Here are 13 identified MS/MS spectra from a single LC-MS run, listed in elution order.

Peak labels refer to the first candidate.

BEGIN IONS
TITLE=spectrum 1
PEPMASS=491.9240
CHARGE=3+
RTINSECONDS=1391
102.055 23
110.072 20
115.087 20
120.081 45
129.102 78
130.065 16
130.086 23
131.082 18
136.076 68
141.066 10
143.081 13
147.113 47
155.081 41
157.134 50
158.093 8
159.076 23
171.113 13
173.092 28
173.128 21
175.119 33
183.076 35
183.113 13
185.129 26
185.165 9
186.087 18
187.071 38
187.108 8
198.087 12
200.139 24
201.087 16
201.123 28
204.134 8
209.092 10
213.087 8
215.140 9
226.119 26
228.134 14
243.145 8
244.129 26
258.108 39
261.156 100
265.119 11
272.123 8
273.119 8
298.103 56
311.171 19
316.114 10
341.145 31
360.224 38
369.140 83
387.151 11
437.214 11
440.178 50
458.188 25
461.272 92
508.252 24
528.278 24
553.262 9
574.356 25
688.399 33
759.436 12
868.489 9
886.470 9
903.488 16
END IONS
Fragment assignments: {"y1": 147.113, "y2": 261.156, "y2^2+": 131.082, "y3": 360.224, "y4": 461.272, "y5": 574.356, "y6": 688.399, "y7": 759.436, "y9": 903.488, "b2": 201.087, "b3": 316.114, "b4": 387.151, "b5": 458.188, "y1-H2O": 129.102, "y1-NH3": 130.086, "y2-H2O": 243.145, "y2-NH3": 244.129, "y9-NH3": 886.470, "b2-H2O": 183.076, "b3-H2O": 298.103, "b4-H2O": 369.140, "b5-H2O": 440.178, "b6-H2O": 553.262, "a1": 102.055, "a2": 173.092, "int AA-CO": 115.087, "int SA-H2O": 141.066, "int AA": 143.081, "int AL-CO": 157.134, "int AN-CO": 158.093, "int SA": 159.076, "int LG": 171.113, "int TV-CO": 173.128, "int TV-H2O": 183.113, "int AL": 185.129, "int AN": 186.087, "int AD": 187.071, "int NI-CO": 200.139, "int TV": 201.123, "int IT": 215.140, "int NI": 228.134, "int ADA": 258.108, "int SAN": 273.119}
Best candidate: EADAALGSANITVNK
ID confidence: 99%
Elemental formula: C61H104N18O24; Calculated monoisotopic mass: 1472.7471 Da; Explained intensity: 74%; Backbone bonds with an ion: 12 of 14; From protein: Serine hydroxymethyltransferase (glyA, B6EHX0)

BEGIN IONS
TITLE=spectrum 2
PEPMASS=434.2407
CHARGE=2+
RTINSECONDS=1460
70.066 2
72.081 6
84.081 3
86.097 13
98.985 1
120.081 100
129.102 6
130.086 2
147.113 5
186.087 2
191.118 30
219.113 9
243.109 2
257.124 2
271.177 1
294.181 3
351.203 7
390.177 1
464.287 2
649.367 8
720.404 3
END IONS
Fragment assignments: {"y1": 147.113, "y2": 294.181, "y3": 351.203, "y4": 464.287, "y7": 649.367, "y8": 720.404, "b2": 219.113, "y1-H2O": 129.102, "y1-NH3": 130.086, "a2": 191.118, "int AGG": 186.087, "int AGGA": 257.124, "imm. K-NH3": 84.081, "imm. L/I": 86.097, "imm. F": 120.081}
Best candidate: FAGGAIGFK
ID confidence: 99%
Elemental formula: C42H62N10O10; Calculated monoisotopic mass: 866.4650 Da; Explained intensity: 94%; Backbone bonds with an ion: 6 of 8; From protein: DUF3010 domain-containing protein (VSAL_II0589, B6ERL0)

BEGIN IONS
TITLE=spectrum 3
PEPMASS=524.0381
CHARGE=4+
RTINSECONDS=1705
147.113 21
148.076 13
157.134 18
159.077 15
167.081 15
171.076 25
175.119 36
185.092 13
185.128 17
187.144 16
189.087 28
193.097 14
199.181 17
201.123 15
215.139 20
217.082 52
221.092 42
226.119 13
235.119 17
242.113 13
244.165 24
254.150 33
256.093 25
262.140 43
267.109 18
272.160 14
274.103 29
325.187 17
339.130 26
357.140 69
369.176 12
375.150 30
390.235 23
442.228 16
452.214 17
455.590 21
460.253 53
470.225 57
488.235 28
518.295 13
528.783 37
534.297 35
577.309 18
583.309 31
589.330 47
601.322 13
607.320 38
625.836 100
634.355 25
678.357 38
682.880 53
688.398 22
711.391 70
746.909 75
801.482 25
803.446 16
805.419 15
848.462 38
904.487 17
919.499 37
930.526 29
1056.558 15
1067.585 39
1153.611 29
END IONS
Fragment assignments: {"y1": 147.113, "y2": 262.140, "y3": 390.235, "y4": 518.295, "y5": 589.330, "y6": 688.398, "y7": 801.482, "y8": 930.526, "y9": 1067.585, "y9^2+": 534.297, "y11^2+": 634.355, "y12^2+": 682.880, "y12^3+": 455.590, "y13^2+": 711.391, "y14^2+": 746.909, "y15^2+": 803.446, "b2": 217.082, "b3": 274.103, "b4": 375.150, "b5": 488.235, "b6": 601.322, "y11-NH3^2+": 625.836, "b3-H2O": 256.093, "b4-H2O": 357.140, "b5-H2O": 470.225, "b6-H2O": 583.309, "a2": 189.087, "int LA-CO": 157.134, "int GT": 159.077, "int PS-H2O": 167.081, "int PS": 185.092, "int LA": 185.128, "int TI-CO": 187.144, "int SI": 201.123, "int TI": 215.139, "int AGP": 226.119, "int GPS": 242.113, "int GTI-H2O": 254.150, "int HE": 267.109, "int GTI": 272.160}
Best candidate: TDGTILAGPSIHELVAQKDK
ID confidence: 99%
Elemental formula: C91H153N25O31; Calculated monoisotopic mass: 2092.1164 Da; Explained intensity: 67%; Backbone bonds with an ion: 17 of 19; From protein: Iron-regulated protein (VSAL_I1786, B6EN60)
Likely also present: YGTPPHAGLAFGLDR/3 at m/z 524.60, with y1 175.119, b2 221.092, y4 460.253, y5 607.320, y6 678.357, y8 848.462, y9 919.499, y10 1056.558, y11 1153.611

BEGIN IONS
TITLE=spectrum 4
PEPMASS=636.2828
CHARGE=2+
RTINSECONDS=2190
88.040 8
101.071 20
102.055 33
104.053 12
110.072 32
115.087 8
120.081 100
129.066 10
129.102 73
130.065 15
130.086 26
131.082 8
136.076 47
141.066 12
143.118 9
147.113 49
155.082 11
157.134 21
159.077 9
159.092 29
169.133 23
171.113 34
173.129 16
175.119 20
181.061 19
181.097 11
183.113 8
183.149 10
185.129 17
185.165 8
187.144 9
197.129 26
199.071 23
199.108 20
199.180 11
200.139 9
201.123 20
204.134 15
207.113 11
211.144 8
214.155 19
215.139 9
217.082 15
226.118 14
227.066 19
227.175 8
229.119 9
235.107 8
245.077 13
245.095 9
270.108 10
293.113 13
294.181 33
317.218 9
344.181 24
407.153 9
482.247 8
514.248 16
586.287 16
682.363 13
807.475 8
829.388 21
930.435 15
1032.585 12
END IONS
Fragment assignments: {"y1": 147.113, "y2": 294.181, "y4": 586.287, "y6": 829.388, "y7": 930.435, "y8^2+": 514.248, "b2": 245.077, "y1-H2O": 129.102, "y1-NH3": 130.086, "b2-H2O": 227.066, "a1": 102.055, "a2": 217.082, "imm. D": 88.040, "imm. F": 120.081, "imm. Y": 136.076, "imm. W": 159.092}
Best candidate: EDPTGWYEFK
ID confidence: 99%
Elemental formula: C60H78N12O19; Calculated monoisotopic mass: 1270.5506 Da; Explained intensity: 44%; Backbone bonds with an ion: 6 of 9; From protein: Glutathione synthetase (gshB, B6EMV4)

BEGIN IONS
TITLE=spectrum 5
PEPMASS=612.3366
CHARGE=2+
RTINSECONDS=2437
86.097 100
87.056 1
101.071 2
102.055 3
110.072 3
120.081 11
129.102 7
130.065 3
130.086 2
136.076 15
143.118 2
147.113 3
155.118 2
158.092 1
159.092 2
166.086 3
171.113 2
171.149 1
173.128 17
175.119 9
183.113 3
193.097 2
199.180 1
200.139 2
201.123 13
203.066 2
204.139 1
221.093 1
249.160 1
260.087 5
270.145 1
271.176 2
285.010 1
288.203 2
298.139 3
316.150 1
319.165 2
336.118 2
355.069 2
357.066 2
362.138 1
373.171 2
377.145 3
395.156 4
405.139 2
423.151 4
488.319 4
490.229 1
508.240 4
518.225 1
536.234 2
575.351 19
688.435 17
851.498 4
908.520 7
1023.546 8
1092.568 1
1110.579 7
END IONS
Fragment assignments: {"y1": 175.119, "y2": 288.203, "y4": 488.319, "y5": 575.351, "y6": 688.435, "y7": 851.498, "y8": 908.520, "y9": 1023.546, "y10": 1110.579, "b2": 201.123, "b3": 316.150, "b4": 373.171, "b5": 536.234, "y1-NH3": 158.092, "y2-NH3": 271.176, "y10-H2O": 1092.568, "b2-H2O": 183.113, "b3-H2O": 298.139, "b5-H2O": 518.225, "a2": 173.128, "a5": 508.240, "int GY-CO": 193.097, "int SD": 203.066, "int GY": 221.093, "int SDG": 260.087, "int DGY": 336.118, "int SDGY": 423.151, "imm. L/I": 86.097, "imm. Y": 136.076}
Best candidate: ISDGYISSLLR
ID confidence: 99%
Elemental formula: C54H90N14O18; Calculated monoisotopic mass: 1222.6558 Da; Explained intensity: 79%; Backbone bonds with an ion: 9 of 10; From protein: Probable cytosol aminopeptidase (pepA, B6EMT2)

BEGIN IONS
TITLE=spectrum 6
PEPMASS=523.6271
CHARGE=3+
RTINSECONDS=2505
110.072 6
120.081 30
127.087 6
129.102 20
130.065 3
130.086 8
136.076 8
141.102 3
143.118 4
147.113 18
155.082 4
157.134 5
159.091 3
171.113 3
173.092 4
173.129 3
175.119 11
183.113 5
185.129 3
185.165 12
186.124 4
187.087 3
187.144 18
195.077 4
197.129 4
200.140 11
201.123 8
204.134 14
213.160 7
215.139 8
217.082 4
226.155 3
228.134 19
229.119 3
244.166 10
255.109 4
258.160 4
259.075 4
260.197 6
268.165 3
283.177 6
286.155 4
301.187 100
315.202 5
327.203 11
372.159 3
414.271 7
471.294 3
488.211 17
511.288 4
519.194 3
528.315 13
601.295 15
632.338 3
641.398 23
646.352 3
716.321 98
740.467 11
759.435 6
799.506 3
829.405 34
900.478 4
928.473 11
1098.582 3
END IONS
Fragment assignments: {"y1": 147.113, "y2": 204.134, "y3": 301.187, "y4": 414.271, "y5": 528.315, "y6": 641.398, "y7": 740.467, "b4": 488.211, "b5": 601.295, "b6": 716.321, "b7": 829.405, "b8": 928.473, "y1-H2O": 129.102, "y1-NH3": 130.086, "y2-H2O": 186.124, "y3-H2O": 283.177, "y5-NH3": 511.288, "b2-NH3": 255.109, "a8": 900.478, "int PG-CO": 127.087, "int PG": 155.082, "int IV-CO": 185.165, "int LN-CO": 200.140, "int DL-CO": 201.123, "int IV": 213.160, "int TD": 217.082, "int LN": 228.134, "int DL": 229.119, "int IPG": 268.165, "int VLN": 327.203}
Best candidate: DRTDLDIVLNIPGK
ID confidence: 99%
Elemental formula: C68H117N19O23; Calculated monoisotopic mass: 1567.8570 Da; Explained intensity: 72%; Backbone bonds with an ion: 10 of 13; From protein: UDP-N-acetylmuramate--L-alanine ligase (murC, B6ELH4)

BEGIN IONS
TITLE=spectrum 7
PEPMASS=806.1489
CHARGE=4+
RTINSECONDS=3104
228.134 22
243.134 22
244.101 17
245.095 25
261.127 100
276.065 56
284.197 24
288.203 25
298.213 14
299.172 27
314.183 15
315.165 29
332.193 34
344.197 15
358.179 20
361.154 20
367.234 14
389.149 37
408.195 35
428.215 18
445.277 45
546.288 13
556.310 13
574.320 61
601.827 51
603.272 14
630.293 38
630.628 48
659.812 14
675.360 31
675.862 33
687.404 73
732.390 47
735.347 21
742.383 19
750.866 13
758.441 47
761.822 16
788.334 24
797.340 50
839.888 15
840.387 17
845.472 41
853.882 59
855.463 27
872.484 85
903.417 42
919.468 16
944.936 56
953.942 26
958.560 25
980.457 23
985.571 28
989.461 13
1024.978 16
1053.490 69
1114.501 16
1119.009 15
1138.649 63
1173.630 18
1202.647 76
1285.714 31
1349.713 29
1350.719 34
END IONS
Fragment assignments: {"y3": 332.193, "y4": 445.277, "y5": 574.320, "y6": 687.404, "y7": 758.441, "y8": 872.484, "y9": 985.571, "y11": 1173.630, "b2": 276.065, "b3": 389.149, "b13^2+": 761.822, "b14^2+": 797.340, "b15^2+": 853.882, "b16^2+": 903.417, "b17^2+": 953.942, "b18^2+": 989.461, "b19^2+": 1024.978, "b20^2+": 1053.490, "b21^2+": 1119.009, "y3-H2O": 314.183, "y3-NH3": 315.165, "y5-H2O": 556.310, "y8-NH3": 855.463, "b14-H2O^2+": 788.334, "b17-H2O^2+": 944.936, "b18-H2O^2+": 980.457, "a3": 361.154, "int LN": 228.134, "int IE": 243.134, "int AIV": 284.197, "int LNA": 299.172, "int PVF": 344.197, "int NAIE": 428.215}
Best candidate: C[Carbamidomethyl]DIPVFHDDQHGTAIVTAAGMLNAIELQGK
ID confidence: 99%
Elemental formula: C139H221N39O45S2; Calculated monoisotopic mass: 3220.5645 Da; Explained intensity: 54%; Backbone bonds with an ion: 17 of 29; From protein: NADP-dependent malic enzyme (maeB, B6EMM5)

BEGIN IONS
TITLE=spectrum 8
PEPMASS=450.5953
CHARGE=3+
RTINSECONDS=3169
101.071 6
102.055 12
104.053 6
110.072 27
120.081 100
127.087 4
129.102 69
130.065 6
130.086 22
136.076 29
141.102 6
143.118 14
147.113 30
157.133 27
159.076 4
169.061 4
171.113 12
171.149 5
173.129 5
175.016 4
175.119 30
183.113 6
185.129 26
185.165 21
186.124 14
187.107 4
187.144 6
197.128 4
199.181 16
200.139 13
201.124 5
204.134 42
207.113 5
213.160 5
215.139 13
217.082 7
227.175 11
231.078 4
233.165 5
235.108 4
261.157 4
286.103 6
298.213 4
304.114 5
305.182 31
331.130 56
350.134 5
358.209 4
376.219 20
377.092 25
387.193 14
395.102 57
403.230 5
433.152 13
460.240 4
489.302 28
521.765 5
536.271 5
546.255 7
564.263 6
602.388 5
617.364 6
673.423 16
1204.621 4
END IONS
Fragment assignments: {"y1": 147.113, "y2": 204.134, "y3": 305.182, "y4": 376.219, "y5": 489.302, "y6": 602.388, "y7": 673.423, "b2": 235.108, "b3": 350.134, "b5": 564.263, "y1-H2O": 129.102, "y1-NH3": 130.086, "y2-H2O": 186.124, "y2-NH3": 187.107, "y4-H2O": 358.209, "b5-H2O": 546.255, "a2": 207.113, "a5": 536.271, "int SDT-H2O": 286.103, "int IIA": 298.213, "int SDT": 304.114, "imm. F": 120.081}
Best candidate: FSDTIIAILATGK
ID confidence: 99%
Elemental formula: C62H104N14O19; Calculated monoisotopic mass: 1348.7602 Da; Explained intensity: 44%; Backbone bonds with an ion: 10 of 12; From protein: RNA polymerase-associated protein RapA (rapA, B6EPV7)

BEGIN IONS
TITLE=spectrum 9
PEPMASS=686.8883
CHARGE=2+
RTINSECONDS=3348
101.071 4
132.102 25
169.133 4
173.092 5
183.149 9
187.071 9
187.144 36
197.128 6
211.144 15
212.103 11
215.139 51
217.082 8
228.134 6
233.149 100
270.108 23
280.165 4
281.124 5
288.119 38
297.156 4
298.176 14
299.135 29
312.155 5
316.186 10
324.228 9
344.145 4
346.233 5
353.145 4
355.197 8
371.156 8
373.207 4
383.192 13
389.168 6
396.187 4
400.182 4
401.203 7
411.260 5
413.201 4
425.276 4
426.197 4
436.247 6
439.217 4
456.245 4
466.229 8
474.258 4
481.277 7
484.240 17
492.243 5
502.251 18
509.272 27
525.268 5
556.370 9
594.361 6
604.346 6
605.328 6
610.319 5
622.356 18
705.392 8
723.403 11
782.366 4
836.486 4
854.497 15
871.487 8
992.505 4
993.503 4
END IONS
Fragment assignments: {"y10^2+": 525.268, "b2": 211.144, "b3": 324.228, "b4": 425.276, "a2": 183.149}
Best candidate: LPLTVSDSNVLSK
ID confidence: 90%
Elemental formula: C60H105N15O21; Calculated monoisotopic mass: 1371.7609 Da; Explained intensity: 6%; Backbone bonds with an ion: 3 of 12; From protein: N-acetylmuramoyl-L-alanine amidase (amiB, B6EMR0)

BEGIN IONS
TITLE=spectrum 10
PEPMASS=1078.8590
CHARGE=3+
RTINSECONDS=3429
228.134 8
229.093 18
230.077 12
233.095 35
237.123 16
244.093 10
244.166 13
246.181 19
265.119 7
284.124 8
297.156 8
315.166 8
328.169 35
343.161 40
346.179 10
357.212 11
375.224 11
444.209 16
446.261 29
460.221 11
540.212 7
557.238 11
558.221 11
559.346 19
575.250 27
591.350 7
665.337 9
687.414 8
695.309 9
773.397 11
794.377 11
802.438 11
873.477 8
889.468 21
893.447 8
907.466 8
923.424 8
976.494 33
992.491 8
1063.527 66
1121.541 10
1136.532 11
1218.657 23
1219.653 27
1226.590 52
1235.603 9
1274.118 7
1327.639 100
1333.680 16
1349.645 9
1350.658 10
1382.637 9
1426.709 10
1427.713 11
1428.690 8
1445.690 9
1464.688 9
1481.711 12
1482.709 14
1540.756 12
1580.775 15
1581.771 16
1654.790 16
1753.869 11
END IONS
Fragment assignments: {"y2": 246.181, "y3": 375.224, "y4": 446.261, "y5": 559.346, "y7": 802.438, "y8": 889.468, "y9": 976.494, "y10": 1063.527, "y11": 1226.590, "y12": 1327.639, "y13": 1426.709, "y14": 1540.756, "y15": 1654.790, "y16": 1753.869, "b2": 233.095, "b3": 346.179, "b4": 460.221, "b5": 575.250, "b12": 1382.637, "b13": 1481.711, "b14": 1580.775, "y3-H2O": 357.212, "b3-H2O": 328.169, "b5-H2O": 557.238, "b5-NH3": 558.221, "b13-NH3": 1464.688, "int IN": 228.134, "int NN": 229.093, "int ND": 230.077, "int TY-CO": 237.123, "int NE": 244.093, "int TY": 265.119, "int SNI-H2O": 297.156, "int SNI": 315.166, "int IND": 343.161, "int TIND": 444.209, "y13 13C": 1427.713, "b13 13C": 1482.709, "b14 13C": 1581.771}
Best candidate: MTINDIESNIHNVVNNVTYSSSNELAEVK
ID confidence: 99%
Elemental formula: C136H220N38O51S; Calculated monoisotopic mass: 3233.5510 Da; Explained intensity: 75%; Backbone bonds with an ion: 19 of 28; From protein: Lipoprotein (VSAL_I2040, B6EHR3)

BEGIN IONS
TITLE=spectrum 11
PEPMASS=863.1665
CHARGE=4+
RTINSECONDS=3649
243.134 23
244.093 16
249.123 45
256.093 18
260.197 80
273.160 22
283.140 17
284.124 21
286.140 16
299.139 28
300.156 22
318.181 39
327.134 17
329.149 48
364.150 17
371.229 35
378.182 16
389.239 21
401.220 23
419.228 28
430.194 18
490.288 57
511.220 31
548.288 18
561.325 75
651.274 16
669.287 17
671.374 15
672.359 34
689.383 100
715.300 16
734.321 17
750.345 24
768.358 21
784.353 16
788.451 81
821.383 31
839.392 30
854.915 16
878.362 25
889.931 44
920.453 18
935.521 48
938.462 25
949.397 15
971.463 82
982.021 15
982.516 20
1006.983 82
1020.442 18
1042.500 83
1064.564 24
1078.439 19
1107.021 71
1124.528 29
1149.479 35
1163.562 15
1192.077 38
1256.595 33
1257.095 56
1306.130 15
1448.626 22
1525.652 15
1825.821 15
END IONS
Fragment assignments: {"y2": 260.197, "y3": 389.239, "y4": 490.288, "y5": 561.325, "y6": 689.383, "y7": 788.451, "y8": 935.521, "y9": 1064.564, "y15^2+": 889.931, "y16^2+": 971.463, "y17^2+": 1006.983, "y18^2+": 1042.500, "y19^2+": 1107.021, "y20^2+": 1163.562, "y21^2+": 1192.077, "y22^2+": 1256.595, "y23^2+": 1306.130, "b3": 318.181, "b4": 419.228, "b7": 768.358, "b8": 839.392, "b9": 938.462, "b11": 1124.528, "y3-H2O": 371.229, "y6-H2O": 671.374, "y6-NH3": 672.359, "b4-H2O": 401.220, "b5-H2O": 548.288, "b7-H2O": 750.345, "b8-H2O": 821.383, "b9-H2O": 920.453, "int LE": 243.134, "int EN": 244.093, "int FT": 249.123, "int VEG": 286.140, "int AVE": 300.156, "int TFD": 364.150, "int QATE": 430.194, "int FTFD": 511.220, "y22^2+ 13C": 1257.095}
Best candidate: AVFTFDSAVEGLEAAYAREENDEFVQATEIK
ID confidence: 99%
Elemental formula: C153H229N37O54; Calculated monoisotopic mass: 3448.6311 Da; Explained intensity: 76%; Backbone bonds with an ion: 20 of 30; From protein: 2,3-bisphosphoglycerate-independent phosphoglycerate mutase (gpmI, B6EHF5)

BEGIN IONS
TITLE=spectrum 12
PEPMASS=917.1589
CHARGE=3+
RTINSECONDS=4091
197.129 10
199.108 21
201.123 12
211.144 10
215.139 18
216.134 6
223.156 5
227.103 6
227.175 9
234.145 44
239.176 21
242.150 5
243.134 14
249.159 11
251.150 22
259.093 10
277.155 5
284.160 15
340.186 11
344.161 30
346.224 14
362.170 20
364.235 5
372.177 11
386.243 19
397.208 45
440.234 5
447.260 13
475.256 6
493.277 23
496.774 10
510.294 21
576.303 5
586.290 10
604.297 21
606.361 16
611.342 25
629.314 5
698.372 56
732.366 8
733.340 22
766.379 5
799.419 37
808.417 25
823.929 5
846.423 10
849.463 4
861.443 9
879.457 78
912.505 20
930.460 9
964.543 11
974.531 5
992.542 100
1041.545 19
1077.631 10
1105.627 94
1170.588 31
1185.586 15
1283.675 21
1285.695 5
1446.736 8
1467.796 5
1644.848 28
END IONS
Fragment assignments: {"y2": 234.145, "y3": 397.208, "y3^2+": 199.108, "y4": 510.294, "y5": 611.342, "y6": 698.372, "y7": 799.419, "y8": 912.505, "y9": 1041.545, "y10": 1170.588, "y11": 1283.675, "y12": 1446.736, "y14": 1644.848, "b2": 251.150, "b3": 364.235, "b4": 493.277, "b5": 606.361, "b7": 808.417, "b8": 879.457, "b8^2+": 440.234, "b9": 992.542, "b9^2+": 496.774, "b10": 1105.627, "y2-H2O": 216.134, "b3-H2O": 346.224, "b8-H2O": 861.443, "b9-H2O": 974.531, "a2": 223.156, "a9": 964.543, "a10": 1077.631, "int IT-H2O": 197.129, "int IS": 201.123, "int LP": 211.144, "int IT": 215.139, "int LL": 227.175, "int LE": 243.134, "int YL-CO": 249.159, "int EE": 259.093, "int YL": 277.155, "int PTY-H2O": 344.161, "int PTY": 362.170, "int LEE": 372.177, "int LPTY": 475.256, "int PTYLE": 604.297, "int PTYLEE": 733.340}
Best candidate: HLLEISDALLPTYLEEITSTLYSK
ID confidence: 99%
Elemental formula: C126H201N27O41; Calculated monoisotopic mass: 2748.4473 Da; Explained intensity: 85%; Backbone bonds with an ion: 19 of 23; From protein: Bisucaberin biosynthesis protein C (bibC, B6EP94)

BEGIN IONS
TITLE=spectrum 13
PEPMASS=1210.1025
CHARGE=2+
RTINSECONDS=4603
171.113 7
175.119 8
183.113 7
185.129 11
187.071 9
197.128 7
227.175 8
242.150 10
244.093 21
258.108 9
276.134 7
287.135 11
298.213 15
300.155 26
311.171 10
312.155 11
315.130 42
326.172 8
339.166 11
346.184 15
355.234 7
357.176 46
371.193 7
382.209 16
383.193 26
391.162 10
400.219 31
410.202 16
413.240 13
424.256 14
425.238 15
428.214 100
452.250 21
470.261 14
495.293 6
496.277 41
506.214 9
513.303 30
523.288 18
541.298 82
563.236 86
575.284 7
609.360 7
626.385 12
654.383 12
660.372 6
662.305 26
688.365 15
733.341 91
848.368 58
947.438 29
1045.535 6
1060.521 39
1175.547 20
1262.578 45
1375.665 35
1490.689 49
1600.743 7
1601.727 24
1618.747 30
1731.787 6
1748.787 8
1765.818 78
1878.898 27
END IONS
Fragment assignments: {"y1": 175.119, "y3": 346.184, "y4": 506.214, "y5": 563.236, "y6": 662.305, "y7": 733.341, "y8": 848.368, "y9": 947.438, "y10": 1060.521, "y11": 1175.547, "y12": 1262.578, "y13": 1375.665, "y14": 1490.689, "y15": 1618.747, "y16": 1765.818, "y17": 1878.898, "b2": 171.113, "b3": 242.150, "b4": 357.176, "b5": 428.214, "b6": 541.298, "b7": 654.383, "y15-H2O": 1600.743, "y15-NH3": 1601.727, "y16-NH3": 1748.787, "b4-H2O": 339.166, "b5-H2O": 410.202, "b6-H2O": 523.288, "a5": 400.219, "a6": 513.303, "a7": 626.385, "int AL": 185.129, "int AD": 187.071, "int LI": 227.175, "int QD": 244.093, "int ADA": 258.108, "int FQ": 276.134, "int ALI": 298.213, "int DAL": 300.155, "int GADA": 315.130, "int ADAL": 371.193, "int FQD": 391.162, "int DALI": 413.240}
Best candidate: IGADALIFQDLSDLVDAVGC[Carbamidomethyl]GNR
ID confidence: 99%
Elemental formula: C103H167N29O36S; Calculated monoisotopic mass: 2418.1849 Da; Explained intensity: 83%; Backbone bonds with an ion: 20 of 22; From protein: Amidophosphoribosyltransferase (purF, B6EIX1)

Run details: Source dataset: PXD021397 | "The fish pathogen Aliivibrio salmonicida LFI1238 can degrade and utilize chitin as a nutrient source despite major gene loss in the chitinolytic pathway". Derived from Aliivibrio salmonicida LFI1238. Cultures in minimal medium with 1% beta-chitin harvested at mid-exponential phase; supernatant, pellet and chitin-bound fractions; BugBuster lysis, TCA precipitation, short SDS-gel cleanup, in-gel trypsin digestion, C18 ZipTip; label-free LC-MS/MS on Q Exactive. Recorded for this sample: strain: LFI1238; medium: minimal medium with 1% beta-chitin as sole carbon source; time: mid-exponential phase. Protein cleavage by trypsin. Acquired on Q Exactive with HCD.